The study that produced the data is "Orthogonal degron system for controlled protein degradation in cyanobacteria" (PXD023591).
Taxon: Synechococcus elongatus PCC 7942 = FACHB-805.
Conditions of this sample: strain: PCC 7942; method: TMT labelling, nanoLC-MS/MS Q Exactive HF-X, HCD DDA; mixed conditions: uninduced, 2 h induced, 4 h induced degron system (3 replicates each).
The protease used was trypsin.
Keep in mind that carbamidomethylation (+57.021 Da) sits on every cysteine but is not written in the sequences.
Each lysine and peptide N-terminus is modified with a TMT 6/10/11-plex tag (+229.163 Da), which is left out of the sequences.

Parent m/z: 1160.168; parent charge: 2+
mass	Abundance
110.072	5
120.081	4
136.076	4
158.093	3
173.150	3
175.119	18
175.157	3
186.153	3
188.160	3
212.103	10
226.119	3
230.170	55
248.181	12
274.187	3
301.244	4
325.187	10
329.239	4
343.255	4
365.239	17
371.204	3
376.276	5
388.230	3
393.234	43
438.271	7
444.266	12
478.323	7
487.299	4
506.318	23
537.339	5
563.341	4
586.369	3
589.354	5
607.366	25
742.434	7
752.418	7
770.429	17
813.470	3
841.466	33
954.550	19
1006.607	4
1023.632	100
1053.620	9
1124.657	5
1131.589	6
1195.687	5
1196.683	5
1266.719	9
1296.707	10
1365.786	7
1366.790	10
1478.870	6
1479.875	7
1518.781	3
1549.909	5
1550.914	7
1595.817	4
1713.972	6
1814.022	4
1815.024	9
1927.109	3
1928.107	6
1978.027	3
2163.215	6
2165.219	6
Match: YITYAIVAGDPNILVVNVR
ID confidence: 99%
Next best: none close
Modifications: only the fixed ones
Elemental formula: C105[13C]4H176N25[15N]O29
Calculated monoisotopic mass: 2318.3201 Da
Intensity explained: 84%
Backbone bonds with an ion: 14 of 18
Protein match: Phycobiliprotein ApcE (apcE, P28035)
Position in protein: 168-186
Organism: Synechococcus sp.
Measured neutral mass: 2318.321 Da
Labelled peaks:
136.08 imm(Y)
158.09 y1-NH3
175.12 y1
212.10 internal PN
230.17 tag ion
274.19 y2
325.19 internal PNI
365.24 a1
371.20 y3-NH3
388.23 y3
393.23 b1
438.27 internal PNIL
478.32 a2
487.30 y4
506.32 b2
537.34 internal PNILV
586.37 y5
589.35 b3-H2O
607.37 b3
742.43 a4
752.42 b4-H2O
770.43 b4
813.47 a5
841.47 b5
954.55 b6
1006.61 y9-NH3
1023.63 y9
1053.62 b7
1124.66 b8
1195.69 y11
1196.68 y11 isotope
1266.72 y12
1296.71 b10
1365.79 y13
1366.79 y13 isotope
1478.87 y14
1479.88 y14 isotope
1549.91 y15
1550.91 y15 isotope
1814.02 y17
1815.02 b15-H2O
1927.11 y18
1928.11 y18 isotope